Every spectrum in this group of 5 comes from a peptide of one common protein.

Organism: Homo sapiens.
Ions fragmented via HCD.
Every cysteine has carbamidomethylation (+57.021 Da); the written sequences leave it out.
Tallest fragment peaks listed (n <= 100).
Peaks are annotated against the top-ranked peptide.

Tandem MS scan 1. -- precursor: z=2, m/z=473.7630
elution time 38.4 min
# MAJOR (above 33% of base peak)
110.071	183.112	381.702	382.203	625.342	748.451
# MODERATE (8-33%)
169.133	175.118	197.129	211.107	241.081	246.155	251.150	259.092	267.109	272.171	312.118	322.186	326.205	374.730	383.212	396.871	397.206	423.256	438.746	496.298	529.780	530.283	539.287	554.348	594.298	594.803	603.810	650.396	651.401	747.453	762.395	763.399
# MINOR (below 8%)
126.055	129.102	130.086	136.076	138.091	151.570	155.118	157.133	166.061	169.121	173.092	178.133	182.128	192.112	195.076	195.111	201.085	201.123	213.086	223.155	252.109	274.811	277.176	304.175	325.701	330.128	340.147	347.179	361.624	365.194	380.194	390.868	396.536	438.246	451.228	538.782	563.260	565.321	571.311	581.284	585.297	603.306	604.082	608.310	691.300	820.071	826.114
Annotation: 110.071: imm. H; 381.702: y6²⁺; 625.342: y5; 496.298: y4; 383.212: y3; 762.395: y6; 175.118: y1; 246.155: y2; 322.186: b3; 380.194: internal LHQ[+0.9840]; 157.133: a2; 438.246: y7²⁺; 304.175: b3-H2O; 451.228: b4; 608.310: y5-NH3
Match: ALHQ[+0.9840]LHAR (99%)

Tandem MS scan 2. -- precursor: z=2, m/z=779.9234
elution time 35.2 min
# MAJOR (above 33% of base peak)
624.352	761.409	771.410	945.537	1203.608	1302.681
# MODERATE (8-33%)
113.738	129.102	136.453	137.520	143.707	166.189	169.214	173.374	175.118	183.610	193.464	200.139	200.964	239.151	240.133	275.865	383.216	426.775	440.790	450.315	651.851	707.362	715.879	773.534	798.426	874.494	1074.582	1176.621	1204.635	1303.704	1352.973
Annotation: 1203.608: y10; 761.409: y6; 1302.681: y11; 771.410: parent-NH3²⁺; 945.537: y8; 624.352: y5; 1074.582: y9; 874.494: y7; 798.426: b7; 715.879: y12²⁺; 175.118: y1; 707.362: y12-NH3²⁺; 1176.621: b10; 651.851: y11²⁺; 240.133: b2-NH3; 383.216: y3; 239.151: b2-H2O
Match: KQVEEALHQLHAR (99%)

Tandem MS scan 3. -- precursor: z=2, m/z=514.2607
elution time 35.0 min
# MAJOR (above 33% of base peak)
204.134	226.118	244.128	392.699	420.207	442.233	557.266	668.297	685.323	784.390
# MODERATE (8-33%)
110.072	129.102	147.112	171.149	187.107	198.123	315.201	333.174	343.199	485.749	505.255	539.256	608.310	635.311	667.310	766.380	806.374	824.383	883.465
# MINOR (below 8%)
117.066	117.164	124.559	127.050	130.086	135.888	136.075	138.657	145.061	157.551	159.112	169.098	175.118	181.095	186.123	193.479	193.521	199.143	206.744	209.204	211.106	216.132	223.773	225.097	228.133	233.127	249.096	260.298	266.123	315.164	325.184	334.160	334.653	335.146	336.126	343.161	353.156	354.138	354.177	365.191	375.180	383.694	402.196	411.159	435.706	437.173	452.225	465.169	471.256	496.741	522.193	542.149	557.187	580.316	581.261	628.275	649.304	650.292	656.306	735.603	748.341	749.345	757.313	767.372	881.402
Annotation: 784.390: y7; 226.118: b3-H2O; 557.266: y5; 685.323: y6; 668.297: y6-NH3; 204.134: y2; 420.207: y4; 244.128: b3; 442.233: y8²⁺; 392.699: y7²⁺; 667.310: y6-H2O; 505.255: parent-H2O²⁺; 883.465: y8; 129.102: y1-H2O; 824.383: b8; 315.201: a4; 539.256: y5-H2O; 343.199: b4; 171.149: internal VV-CO; 766.380: y7-H2O; 806.374: b8-H2O; 110.072: imm. H; 147.112: y1; 187.107: y2-NH3; 608.310: b6; 485.749: y9²⁺; 333.174: y3; 365.191: internal VQH; 186.123: y2-H2O; 334.160: y6-H2O²⁺; 354.138: internal HSE; 334.653: y6-NH3²⁺; 315.164: y3-H2O; 452.225: internal VQHS; 130.086: y1-NH3; 580.316: a6; 228.133: internal VQ; 145.061: b2; 266.123: internal QH; 881.402: b9; 225.097: internal HS; 117.066: a2; 411.159: internal HSEG; 336.126: internal HSE-H2O; 402.196: y4-H2O; 335.146: internal QHS-H2O; 199.143: internal VV; 343.161: y6²⁺; 767.372: y7-NH3; 353.156: internal QHS; 325.184: b4-H2O; 471.256: b5; 383.694: y7-H2O²⁺; 216.132: a3; 127.050: b2-H2O
Match: GSVVQHSEGK (99%)

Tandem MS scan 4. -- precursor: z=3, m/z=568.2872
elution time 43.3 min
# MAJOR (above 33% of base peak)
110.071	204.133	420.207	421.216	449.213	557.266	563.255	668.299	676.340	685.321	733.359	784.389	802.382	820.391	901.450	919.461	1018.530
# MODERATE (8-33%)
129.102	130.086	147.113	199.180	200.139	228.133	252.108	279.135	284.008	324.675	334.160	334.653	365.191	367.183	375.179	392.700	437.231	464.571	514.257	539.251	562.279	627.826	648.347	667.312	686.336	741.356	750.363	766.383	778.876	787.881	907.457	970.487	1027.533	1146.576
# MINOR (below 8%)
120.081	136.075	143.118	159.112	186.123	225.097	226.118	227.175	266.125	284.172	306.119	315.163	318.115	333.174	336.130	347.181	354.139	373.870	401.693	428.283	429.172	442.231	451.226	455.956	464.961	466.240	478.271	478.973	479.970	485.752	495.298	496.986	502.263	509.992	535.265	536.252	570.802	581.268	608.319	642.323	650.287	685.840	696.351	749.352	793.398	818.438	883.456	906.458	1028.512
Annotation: 802.382: b8-H2O; 557.266: y5; 784.389: y7; 563.255: b5; 901.450: b9-H2O; 676.340: b6; 820.391: b8; 668.299: y6-NH3; 685.321: y6; 420.207: y4; 110.071: imm. H; 204.133: y2; 919.461: b9; 733.359: b7; 421.216: a4; 449.213: b4; 1018.530: b10; 392.700: y7²⁺; 129.102: y1-H2O; 667.312: y6-H2O; 514.257: y10²⁺; 562.279: parent-H2O³⁺; 464.571: y13³⁺; 279.135: y5²⁺; 750.363: b14²⁺; 334.653: y6-NH3²⁺; 147.113: y1; 365.191: internal LHN; 228.133: internal NI; 252.108: internal HN; 970.487: y9; 539.251: y5-H2O; 627.826: y12²⁺; 741.356: b14-H2O²⁺; 200.139: internal NI-CO; 778.876: b15²⁺; 648.347: a6; 1146.576: b11; 334.160: y6-H2O²⁺; 766.383: y7-H2O; 130.086: y1-NH3; 367.183: b7²⁺; 570.802: y11²⁺; 883.456: y8; 451.226: b9-H2O²⁺; 642.323: b12²⁺; 696.351: y13²⁺; 401.693: b8-H2O²⁺; 485.752: y9²⁺; 315.163: y3-H2O; 225.097: internal HS; 354.139: internal HSE; 685.840: b13²⁺; 442.231: y8²⁺; 333.174: y3; 266.125: internal QH; 186.123: y2-H2O; 502.263: y14³⁺; 336.130: internal HSE-H2O
Match: [-17.0265]-QSLHNIGSVVQHSEGK (99%)

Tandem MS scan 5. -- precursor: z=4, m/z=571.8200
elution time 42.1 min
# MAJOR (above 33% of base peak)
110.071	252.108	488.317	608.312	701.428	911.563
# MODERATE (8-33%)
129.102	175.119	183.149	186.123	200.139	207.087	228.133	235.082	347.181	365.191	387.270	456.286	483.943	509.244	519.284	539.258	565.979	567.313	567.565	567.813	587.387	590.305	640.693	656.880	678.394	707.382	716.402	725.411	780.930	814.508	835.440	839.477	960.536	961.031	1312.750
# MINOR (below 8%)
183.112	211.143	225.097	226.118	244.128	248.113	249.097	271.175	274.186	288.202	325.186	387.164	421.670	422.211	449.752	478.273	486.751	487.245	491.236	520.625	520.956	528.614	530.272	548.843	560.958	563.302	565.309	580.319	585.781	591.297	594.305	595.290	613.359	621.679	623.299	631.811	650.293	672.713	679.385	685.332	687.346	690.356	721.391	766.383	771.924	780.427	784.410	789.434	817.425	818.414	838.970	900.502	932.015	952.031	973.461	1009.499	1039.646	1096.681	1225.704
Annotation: 110.071: imm. H; 911.563: y8; 488.317: y4; 701.428: y6; 252.108: b2; 608.312: b6; 725.411: y13²⁺; 587.387: y5; 200.139: internal NI-CO; 590.305: b6-H2O; 175.119: y1; 961.031: y18²⁺ M+1; 656.880: y12²⁺; 567.565: parent-NH3⁴⁺; 186.123: internal GK; 835.440: b8; 707.382: b7; 456.286: y8²⁺; 483.943: y13³⁺; 567.813: parent-NH3⁴⁺ M+1; 347.181: b3-H2O; 780.930: y14-NH3²⁺; 365.191: b3; 960.536: y18²⁺; 509.244: b5; 716.402: y20³⁺; 814.508: y7; 567.313: parent-H2O⁴⁺; 207.087: internal HS-H2O; 183.149: internal PL-CO; 235.082: b2-NH3; 678.394: y19³⁺; 387.270: y3; 228.133: internal NI; 640.693: y18³⁺; 1312.750: y12; 491.236: b5-H2O; 1096.681: y10; 687.346: b13²⁺; 486.751: b9²⁺; 225.097: internal HS; 1225.704: y11; 623.299: b12²⁺; 580.319: a6; 780.427: y14-H2O²⁺; 613.359: y11²⁺; 226.118: internal GSV-H2O; 211.143: internal PL; 530.272: b10²⁺; 528.614: b15³⁺; 325.186: internal PLN; 548.843: y10²⁺; 679.385: a7; 244.128: internal GSV; 789.434: y14²⁺; 690.356: b7-NH3; 288.202: y2; 952.031: y18-NH3²⁺; 838.970: y15²⁺; 621.679: y17³⁺; 932.015: y17²⁺; 271.175: y2-NH3; 818.414: b8-NH3; 422.211: b4; 1039.646: y9; 585.781: b11-H2O²⁺; 817.425: b8-H2O
Match: HNIGSVVQHSEGKPLNVTVIR (90%)

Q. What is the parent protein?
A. 26S proteasome non-ATPase regulatory subunit 9 (PSMD9, O00233).

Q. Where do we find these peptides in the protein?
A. KQVEEALHQLHAR (91-103), ALHQLHAR (96-103), QSLHNIGSVVQHSEGK (171-186), HNIGSVVQHSEGKPLNVTVIR (174-194), GSVVQHSEGK (177-186).

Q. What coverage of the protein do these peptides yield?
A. The peptides cover 37 of the 223 residues, i.e. 17%.